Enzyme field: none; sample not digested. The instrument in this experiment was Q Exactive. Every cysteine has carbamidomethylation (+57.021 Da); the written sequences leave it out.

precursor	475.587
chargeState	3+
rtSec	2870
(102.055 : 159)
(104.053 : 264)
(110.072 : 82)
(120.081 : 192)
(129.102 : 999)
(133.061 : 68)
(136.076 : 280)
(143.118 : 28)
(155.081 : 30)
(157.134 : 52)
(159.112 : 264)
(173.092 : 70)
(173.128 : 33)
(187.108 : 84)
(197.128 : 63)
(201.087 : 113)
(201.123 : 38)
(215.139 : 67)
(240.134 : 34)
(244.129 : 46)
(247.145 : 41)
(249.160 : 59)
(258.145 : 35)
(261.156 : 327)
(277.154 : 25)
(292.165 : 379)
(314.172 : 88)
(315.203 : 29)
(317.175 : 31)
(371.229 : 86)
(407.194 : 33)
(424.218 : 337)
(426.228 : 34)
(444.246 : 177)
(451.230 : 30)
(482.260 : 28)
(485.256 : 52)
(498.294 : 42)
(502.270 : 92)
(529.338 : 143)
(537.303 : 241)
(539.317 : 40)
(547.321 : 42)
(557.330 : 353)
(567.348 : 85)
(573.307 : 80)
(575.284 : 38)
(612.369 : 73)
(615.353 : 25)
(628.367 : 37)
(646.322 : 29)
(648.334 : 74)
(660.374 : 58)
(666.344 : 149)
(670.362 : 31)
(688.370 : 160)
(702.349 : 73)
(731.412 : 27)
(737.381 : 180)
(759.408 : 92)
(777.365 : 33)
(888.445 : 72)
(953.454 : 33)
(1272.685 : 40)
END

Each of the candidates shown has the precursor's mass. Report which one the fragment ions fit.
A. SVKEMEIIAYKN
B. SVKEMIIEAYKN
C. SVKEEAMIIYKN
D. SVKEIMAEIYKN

Select D (SVKEIMAEIYKN). How many b and y ions does each candidate match? 7 for A, 9 for B, 8 for C and 13 for D.

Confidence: 99%
Explained peaks: 102.055 -> imm E; 104.053 -> imm M; 133.061 -> y1; 136.076 -> imm Y; 159.112 -> a2; 173.092 -> int(AE-CO); 187.108 -> b2; 201.087 -> int(AE); 240.134 -> int(KE-H2O); 244.129 -> y2-NH3; 249.160 -> int(IY-CO); 258.145 -> int(KE); 261.156 -> y2; 277.154 -> int(IY); 292.165 -> int(YK); 314.172 -> int(AEI); 315.203 -> b3; 371.229 -> int(KEI); 407.194 -> y3-NH3; 424.218 -> y3; 444.246 -> b4; 502.270 -> int(KEIM); 529.338 -> a5; 537.303 -> y4; 539.317 -> b5-H2O; 557.330 -> b5; 648.334 -> y5-H2O; 660.374 -> a6; 666.344 -> y5; 670.362 -> b6-H2O; 688.370 -> b6; 731.412 -> a7; 737.381 -> y6; 759.408 -> b7; 888.445 -> b8